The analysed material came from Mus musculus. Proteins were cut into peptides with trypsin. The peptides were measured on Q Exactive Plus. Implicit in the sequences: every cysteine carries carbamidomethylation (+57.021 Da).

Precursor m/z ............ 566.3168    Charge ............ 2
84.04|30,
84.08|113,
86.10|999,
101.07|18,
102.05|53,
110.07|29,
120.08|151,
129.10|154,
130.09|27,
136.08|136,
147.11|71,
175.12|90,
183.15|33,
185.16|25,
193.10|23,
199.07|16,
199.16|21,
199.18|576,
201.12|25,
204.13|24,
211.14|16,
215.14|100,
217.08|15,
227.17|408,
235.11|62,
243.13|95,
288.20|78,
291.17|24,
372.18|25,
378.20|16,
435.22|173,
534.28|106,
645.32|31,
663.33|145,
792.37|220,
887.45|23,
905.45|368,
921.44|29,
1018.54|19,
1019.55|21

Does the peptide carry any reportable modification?
None to report.

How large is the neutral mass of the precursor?
Result 1130.619 Da; calc: (m/z − 1.00728) × 2.

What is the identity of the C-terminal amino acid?
Lysine, written K.

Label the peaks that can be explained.
84.04 immonium E-H2O; 84.08 immonium K-NH3; 86.10 immonium L/I; 102.05 immonium E; 129.10 y(1)-H2O; 130.09 y(1)-NH3; 147.11 y(1); 199.18 a(2); 204.13 y(2); 215.14 internal LE-CO; 227.17 b(2); 243.13 internal LE; 291.17 y(3); 372.18 internal LEE; 378.20 y(4); 435.22 y(5); 534.28 y(6); 645.32 y(7)-H2O; 663.33 y(7); 792.37 y(8); 887.45 y(9)-H2O; 905.45 y(9); 1018.54 y(10); 1019.55 y(10) 13C

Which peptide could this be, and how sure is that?
#1 LLLEEVGSSGK (confident, 99%)

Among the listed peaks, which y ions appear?
y1, y2, y3, y4, y5, y6, y7, y8, y9 and y10.

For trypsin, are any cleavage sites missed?
No missed sites.

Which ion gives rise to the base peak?
The ion immonium L/I gives the peak at m/z 86.10; it corresponds to the immonium ion of leucine or isoleucine.

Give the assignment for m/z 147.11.
The ion y(1) gives the peak at m/z 147.11; it corresponds to the last residue (K), charge 1+.